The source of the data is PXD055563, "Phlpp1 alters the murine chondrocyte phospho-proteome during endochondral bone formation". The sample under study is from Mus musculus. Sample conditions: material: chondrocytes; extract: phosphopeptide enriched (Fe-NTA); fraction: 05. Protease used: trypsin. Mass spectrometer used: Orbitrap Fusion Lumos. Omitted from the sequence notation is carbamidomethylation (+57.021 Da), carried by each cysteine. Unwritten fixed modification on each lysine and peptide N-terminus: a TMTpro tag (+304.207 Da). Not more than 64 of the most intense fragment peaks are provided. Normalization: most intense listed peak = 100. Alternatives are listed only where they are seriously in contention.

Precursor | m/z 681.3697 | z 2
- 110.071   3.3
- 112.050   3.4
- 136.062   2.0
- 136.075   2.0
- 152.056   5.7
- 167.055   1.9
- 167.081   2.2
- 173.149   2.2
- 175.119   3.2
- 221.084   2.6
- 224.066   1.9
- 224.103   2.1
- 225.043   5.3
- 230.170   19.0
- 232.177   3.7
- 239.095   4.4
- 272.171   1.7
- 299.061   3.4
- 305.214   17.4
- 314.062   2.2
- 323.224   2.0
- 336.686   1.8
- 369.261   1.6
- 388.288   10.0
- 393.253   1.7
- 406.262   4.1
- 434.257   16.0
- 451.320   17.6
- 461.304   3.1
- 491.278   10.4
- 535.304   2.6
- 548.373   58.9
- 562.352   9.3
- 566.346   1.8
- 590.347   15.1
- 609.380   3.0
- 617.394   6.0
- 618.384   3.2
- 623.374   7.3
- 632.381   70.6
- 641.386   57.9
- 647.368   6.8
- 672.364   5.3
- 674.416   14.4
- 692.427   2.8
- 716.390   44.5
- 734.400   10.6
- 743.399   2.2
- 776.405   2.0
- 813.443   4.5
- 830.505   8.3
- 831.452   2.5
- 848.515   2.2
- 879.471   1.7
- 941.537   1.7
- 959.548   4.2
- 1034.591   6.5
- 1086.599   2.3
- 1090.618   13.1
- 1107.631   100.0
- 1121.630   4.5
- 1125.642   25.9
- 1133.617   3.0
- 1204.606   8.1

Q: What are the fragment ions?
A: 451.320 = y1 +K, 548.373 = y2 +P, 434.257 = b1 +E, 491.278 = b2 +G, 590.347 = b3 +V, 647.368 = b4 +G, 617.394 = y3-H3PO4, 674.416 = y4-H3PO4, 830.505 = y6-H3PO4, 716.390 = b5-H3PO4, 813.443 = b6-H3PO4, 406.262 = a1, 562.352 = a3, 632.381 = precursor-H3PO4++, 672.364 = precursor-H2O++, 305.214 = tag ion

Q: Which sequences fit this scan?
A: EGVGS(ph)PK (prob. 0.99)

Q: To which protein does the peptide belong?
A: E3 ubiquitin-protein ligase UBR4 (Ubr4, A2AN08), residues 453 to 459.

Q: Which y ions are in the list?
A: y1 and y2.

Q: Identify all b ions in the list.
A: b1, b2, b3 and b4.

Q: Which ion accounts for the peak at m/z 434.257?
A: For m/z 434.257, the assignment is b1: the first residue (E), charge 1+.